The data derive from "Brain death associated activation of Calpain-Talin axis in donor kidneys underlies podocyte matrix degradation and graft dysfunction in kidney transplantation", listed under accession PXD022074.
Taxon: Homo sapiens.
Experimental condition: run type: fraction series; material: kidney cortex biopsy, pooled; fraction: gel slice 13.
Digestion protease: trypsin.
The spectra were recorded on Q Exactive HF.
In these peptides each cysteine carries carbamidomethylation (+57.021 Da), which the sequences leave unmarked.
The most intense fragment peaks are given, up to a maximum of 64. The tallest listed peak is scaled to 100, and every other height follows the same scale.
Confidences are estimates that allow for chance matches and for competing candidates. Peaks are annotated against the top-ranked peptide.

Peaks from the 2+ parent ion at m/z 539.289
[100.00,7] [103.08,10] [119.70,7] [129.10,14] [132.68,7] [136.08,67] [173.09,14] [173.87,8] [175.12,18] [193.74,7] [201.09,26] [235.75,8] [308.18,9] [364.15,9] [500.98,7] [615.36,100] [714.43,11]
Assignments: y5 615.36, immonium Y 136.08, b2 201.09, y1 175.12, a2 173.09, y6 714.43, y5++ 308.18, b3 364.15
Candidate sequences:
1. EAYVPSKQR: 99%
Explained intensity: 77%
From protein: Coronin-1B (CORO1B, Q9BR76)
Protein positions: 394-402
Neutral mass: 1076.563 Da
Residues whose order the peaks leave open: E1-A2, P5-Q8